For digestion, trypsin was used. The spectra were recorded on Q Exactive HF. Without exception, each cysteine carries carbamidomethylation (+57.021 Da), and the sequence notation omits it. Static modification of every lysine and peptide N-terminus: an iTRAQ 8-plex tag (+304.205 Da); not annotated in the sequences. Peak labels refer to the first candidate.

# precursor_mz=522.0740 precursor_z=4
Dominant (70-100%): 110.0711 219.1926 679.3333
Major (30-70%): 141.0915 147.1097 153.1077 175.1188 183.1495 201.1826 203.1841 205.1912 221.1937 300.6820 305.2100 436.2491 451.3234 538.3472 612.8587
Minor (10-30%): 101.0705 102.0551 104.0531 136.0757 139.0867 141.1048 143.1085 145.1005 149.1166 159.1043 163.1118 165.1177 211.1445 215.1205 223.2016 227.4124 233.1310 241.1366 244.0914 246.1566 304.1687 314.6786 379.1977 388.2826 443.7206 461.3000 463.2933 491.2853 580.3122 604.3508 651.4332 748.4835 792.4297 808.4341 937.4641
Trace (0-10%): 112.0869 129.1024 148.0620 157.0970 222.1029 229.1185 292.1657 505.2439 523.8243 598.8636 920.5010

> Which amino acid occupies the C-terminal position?
Lysine [K].

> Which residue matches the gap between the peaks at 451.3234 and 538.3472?
The residue matching the gap of 87.0238 is serine (S), residue mass 87.0320.

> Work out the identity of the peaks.
y1 +K at 451.3234; y2 +S at 538.3472; y3 +L at 651.4332; y4 +P at 748.4835; b1 +M at 436.2491; b3 +QD at 679.3333; b4 +I at 792.4297; b5++ +K at 612.8587; b5-NH3++ at 604.3508; imm. Q at 101.0705; imm. M at 104.0531; tag ion at 305.2100

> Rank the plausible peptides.
MQDIKLPLSK
Est. probability: 0.99

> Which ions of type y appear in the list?
y1, y2, y3 and y4.

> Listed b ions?
b1, b3, b4 and b5.